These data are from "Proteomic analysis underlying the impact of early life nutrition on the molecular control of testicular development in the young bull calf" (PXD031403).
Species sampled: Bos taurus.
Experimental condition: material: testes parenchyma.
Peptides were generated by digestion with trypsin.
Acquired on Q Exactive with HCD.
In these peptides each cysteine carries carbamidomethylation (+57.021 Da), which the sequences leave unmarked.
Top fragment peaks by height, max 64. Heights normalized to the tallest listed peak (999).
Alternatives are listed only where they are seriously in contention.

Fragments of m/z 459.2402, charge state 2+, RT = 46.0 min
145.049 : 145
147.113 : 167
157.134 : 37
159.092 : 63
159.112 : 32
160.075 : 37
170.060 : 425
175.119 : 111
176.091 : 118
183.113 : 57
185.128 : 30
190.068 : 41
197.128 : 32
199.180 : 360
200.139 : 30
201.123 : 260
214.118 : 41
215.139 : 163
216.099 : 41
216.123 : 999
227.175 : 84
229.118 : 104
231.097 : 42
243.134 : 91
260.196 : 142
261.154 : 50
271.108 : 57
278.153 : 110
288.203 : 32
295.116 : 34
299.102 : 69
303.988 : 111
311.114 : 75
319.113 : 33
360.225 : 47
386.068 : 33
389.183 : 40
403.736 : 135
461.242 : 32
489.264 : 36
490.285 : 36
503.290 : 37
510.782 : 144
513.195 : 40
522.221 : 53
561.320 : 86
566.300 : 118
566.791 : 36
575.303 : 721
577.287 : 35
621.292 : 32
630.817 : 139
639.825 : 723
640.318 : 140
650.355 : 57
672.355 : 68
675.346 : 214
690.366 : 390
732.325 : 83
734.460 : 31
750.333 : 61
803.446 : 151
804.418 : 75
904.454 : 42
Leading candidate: LEWEVNK
Probability correct: 90%
Modified residues: none; Theoretical neutral mass: 916.4654 Da; Intensity explained: 10%; Cleavages seen: 5 of 6; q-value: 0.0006; Protein: HFE (HFE, Q5EEZ1); Residues: 175-181; Species: Bos taurus; Measured neutral mass: 916.466 Da; Order not shown by the fragments: L1-E2
Annotated peaks: [(147.113, "y1"), (261.154, "y2"), (360.225, "y3"), (489.264, "y4"), (675.346, "y5"), (243.134, "b2"), (215.139, "a2"), (159.092, "W immonium")]
Probably co-isolated: LLEATELK (2+), giving b2 227.175, y2 260.196, y4 490.285, y5 561.320, y6 690.366, y7 803.446